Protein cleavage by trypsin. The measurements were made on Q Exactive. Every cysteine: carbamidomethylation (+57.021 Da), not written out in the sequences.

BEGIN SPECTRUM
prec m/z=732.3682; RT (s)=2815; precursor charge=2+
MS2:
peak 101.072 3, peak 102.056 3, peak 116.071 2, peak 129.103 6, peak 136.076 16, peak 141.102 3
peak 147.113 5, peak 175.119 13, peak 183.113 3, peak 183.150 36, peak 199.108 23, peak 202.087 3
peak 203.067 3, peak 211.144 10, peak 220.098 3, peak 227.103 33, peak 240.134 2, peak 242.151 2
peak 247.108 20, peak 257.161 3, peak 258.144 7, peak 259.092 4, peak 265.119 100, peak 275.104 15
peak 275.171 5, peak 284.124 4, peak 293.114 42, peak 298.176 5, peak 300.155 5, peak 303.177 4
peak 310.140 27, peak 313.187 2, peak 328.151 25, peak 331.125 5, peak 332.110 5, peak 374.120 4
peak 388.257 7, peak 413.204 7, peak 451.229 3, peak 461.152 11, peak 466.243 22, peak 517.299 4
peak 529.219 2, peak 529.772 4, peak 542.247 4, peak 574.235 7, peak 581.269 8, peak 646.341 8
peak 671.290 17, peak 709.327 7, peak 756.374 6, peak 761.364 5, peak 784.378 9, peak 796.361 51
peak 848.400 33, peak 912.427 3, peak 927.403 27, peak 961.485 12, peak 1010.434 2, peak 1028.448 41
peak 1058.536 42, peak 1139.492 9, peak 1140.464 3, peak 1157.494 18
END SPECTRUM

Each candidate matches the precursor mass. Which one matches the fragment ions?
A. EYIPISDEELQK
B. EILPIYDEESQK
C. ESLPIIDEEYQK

Answer: A
b and y ions that find a matching peak: 11 for A, 2 for B and 2 for C.

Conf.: firm
Annotated peaks: 147.113 (y1); 275.171 (y2); 388.257 (y3); 517.299 (y4); 646.341 (y5); 761.364 (y6); 848.400 (y7); 961.485 (y8); 1058.536 (y9); 529.772 (y9(2+)); 293.114 (b2); 129.103 (y1-18); 257.161 (y2-18); 258.144 (y2-17); 275.104 (b2-18); 102.056 (a1); 265.119 (a2); 298.176 (PIS internal); 332.110 (SDE internal); 374.120 (DEE internal); 413.204 (PISD internal); 461.152 (SDEE internal); 542.247 (PISDE internal); 671.290 (PISDEE internal); 101.072 (imm Q); 136.076 (imm Y)